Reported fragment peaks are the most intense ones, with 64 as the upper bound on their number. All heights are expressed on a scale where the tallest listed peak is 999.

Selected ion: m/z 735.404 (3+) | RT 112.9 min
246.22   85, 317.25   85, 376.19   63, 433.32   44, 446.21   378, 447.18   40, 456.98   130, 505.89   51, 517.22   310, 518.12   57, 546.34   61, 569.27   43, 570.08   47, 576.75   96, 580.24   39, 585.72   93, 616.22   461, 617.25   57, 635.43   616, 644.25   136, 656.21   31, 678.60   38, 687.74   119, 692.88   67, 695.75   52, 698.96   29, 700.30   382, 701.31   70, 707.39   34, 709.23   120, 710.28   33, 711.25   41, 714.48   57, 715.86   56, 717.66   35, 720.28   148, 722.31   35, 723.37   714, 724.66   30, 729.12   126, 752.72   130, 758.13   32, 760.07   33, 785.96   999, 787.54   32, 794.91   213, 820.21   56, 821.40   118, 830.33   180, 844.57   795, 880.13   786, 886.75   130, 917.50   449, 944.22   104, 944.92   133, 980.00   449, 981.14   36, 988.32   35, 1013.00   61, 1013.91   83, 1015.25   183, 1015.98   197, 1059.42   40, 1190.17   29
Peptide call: [TMT6plex]-IILMPGC[Carbamidomethyl]SSVSTLVAEAAR
Est. probability: 0.99
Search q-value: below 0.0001; Species: Mus musculus; Stretches of unproven order: I1-L3, P5-V10
Assignments: 246.22 -> y2 | 317.25 -> y3 | 446.21 -> y4 | 517.22 -> y5 | 616.22 -> y6 | 729.12 -> y7 | 830.33 -> y8 | 917.50 -> y9 | 752.72 -> y15^2+ | 569.27 -> b3 | 700.30 -> b4 | 644.25 -> b10^2+ | 687.74 -> b11^2+ | 794.91 -> b13^2+ | 844.57 -> b14^2+ | 880.13 -> b15^2+ | 944.92 -> b16^2+ | 980.00 -> b17^2+ | 1015.98 -> b18^2+ | 711.25 -> y7-H2O | 585.72 -> b9-H2O^2+ | 635.43 -> b10-H2O^2+ | 785.96 -> b13-H2O^2+ | 447.18 -> y4 M+1 | 518.12 -> y5 M+1 | 617.25 -> y6 M+1 | 701.31 -> b4 M+1

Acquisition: Sample organism: Mus musculus. Enzyme: trypsin. Note that fragmentation was by CID. Expect fragment mass errors of up to 0.5 m/z.